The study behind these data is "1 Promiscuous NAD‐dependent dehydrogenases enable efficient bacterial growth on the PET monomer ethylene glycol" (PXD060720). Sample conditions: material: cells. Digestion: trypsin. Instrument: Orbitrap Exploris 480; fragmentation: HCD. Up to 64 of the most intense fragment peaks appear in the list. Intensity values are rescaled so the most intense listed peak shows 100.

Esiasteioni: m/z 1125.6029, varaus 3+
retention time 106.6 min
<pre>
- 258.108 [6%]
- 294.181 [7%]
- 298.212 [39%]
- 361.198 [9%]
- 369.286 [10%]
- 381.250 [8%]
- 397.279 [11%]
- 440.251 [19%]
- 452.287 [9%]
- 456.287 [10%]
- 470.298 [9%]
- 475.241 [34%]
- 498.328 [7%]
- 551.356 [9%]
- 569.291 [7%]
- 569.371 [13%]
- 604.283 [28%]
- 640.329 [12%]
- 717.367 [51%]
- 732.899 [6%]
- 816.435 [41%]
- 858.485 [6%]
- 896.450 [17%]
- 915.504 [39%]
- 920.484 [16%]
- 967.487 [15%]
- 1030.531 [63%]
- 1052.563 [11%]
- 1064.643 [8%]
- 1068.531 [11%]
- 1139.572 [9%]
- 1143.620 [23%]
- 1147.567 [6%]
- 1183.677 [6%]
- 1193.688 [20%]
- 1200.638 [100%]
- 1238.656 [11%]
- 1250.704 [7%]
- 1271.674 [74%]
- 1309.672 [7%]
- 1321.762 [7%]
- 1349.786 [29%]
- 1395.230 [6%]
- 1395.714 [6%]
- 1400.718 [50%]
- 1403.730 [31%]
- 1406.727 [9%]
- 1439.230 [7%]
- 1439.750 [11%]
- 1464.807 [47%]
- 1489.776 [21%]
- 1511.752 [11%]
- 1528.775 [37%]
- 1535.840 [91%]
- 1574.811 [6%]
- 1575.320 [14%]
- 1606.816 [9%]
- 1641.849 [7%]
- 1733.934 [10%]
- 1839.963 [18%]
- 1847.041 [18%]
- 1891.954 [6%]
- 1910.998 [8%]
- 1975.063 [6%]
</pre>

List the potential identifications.
LLAVTAPERLEGVDAPTLQEAGLDVVLENWR
Assignment confidence: firm, 99%
Alternatives: none

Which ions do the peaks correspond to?
y10 at 1200.638 | b15 at 1535.840 | y11 at 1271.674 | y8 at 1030.531 | y5 at 717.367 | y12 at 1400.718 | b14 at 1464.807 | y6 at 816.435 | b3 at 298.212 | y7 at 915.504 | y13 at 1528.775 | y3 at 475.241 | y25^2 at 1403.730 | b13 at 1349.786 | y4 at 604.283 | y9 at 1143.620 | y27^2 at 1489.776 | b11 at 1193.688 | int(PTLQ) at 440.251 | b18 at 1847.041 | y16 at 1839.963 | y16^2 at 920.484 | y29^2 iso1 at 1575.320 | b6 at 569.371 | int(PTLQEA) at 640.329 | b20^2 at 1052.563 | b4 at 397.279 | y13-17 at 1511.752 | a4 at 369.286 | b17 at 1733.934 | b6-18 at 551.356 | y2 at 361.198 | y17 at 1910.998 | b10 at 1064.643 | b12 at 1250.704 | int(PTLQE) at 569.291 | y26^2 at 1439.230 | b5 at 498.328 | y14 at 1641.849 | int(QE) at 258.108 | b19 at 1975.063 | y21-17^2 at 1147.567 | y29^2 at 1574.811 | b14^2 at 732.899

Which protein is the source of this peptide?
Uncharacterized protein UPF0065 (Pden_0308, A1AYS8), residues 213 to 243.

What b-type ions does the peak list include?
b3, b4, b5, b6, b10, b11, b12, b13, b14, b15, b17, b18, b19 and b20.